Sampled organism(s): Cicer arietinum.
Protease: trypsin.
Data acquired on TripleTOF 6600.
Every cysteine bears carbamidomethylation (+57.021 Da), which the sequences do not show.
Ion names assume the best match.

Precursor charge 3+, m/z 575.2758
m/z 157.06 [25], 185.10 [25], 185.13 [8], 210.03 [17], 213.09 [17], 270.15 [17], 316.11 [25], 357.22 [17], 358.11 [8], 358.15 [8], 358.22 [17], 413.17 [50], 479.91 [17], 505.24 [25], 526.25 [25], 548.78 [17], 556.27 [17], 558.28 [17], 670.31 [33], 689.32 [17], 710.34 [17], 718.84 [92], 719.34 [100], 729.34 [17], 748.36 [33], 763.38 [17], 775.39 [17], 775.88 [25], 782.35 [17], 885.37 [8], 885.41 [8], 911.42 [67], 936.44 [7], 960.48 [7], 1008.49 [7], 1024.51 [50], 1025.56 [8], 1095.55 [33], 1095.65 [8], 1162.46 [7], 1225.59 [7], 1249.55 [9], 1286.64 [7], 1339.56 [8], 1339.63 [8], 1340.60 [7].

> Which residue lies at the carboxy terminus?
Arginine (R).

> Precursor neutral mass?
By the relation M = (m/z − 1.00728) × 3, M is 1722.806 Da.

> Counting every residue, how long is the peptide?
15 residues in total.

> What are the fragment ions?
{"y4+": 505.24, "y6+ +DK": 748.36, "y7+ +Y": 911.42, "y8+ +I": 1024.51, "y9+ +A": 1095.55, "y11+ +DE": 1339.63, "y11++": 670.31, "y12++ +P": 718.84, "y13++ +L": 775.39, "b2-H2O+": 157.06, "b3-H2O+": 270.15, "int. DEA": 316.11, "int. PDEA": 413.17, "int. PDEAI": 526.25, "int. PDEAIY": 689.32}

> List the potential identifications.
1. SSLPDEAIYDKENSR 99%

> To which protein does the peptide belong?
Serine hydroxymethyltransferase (LOC101507995, A0A1S2YZX3), residues 32 to 46.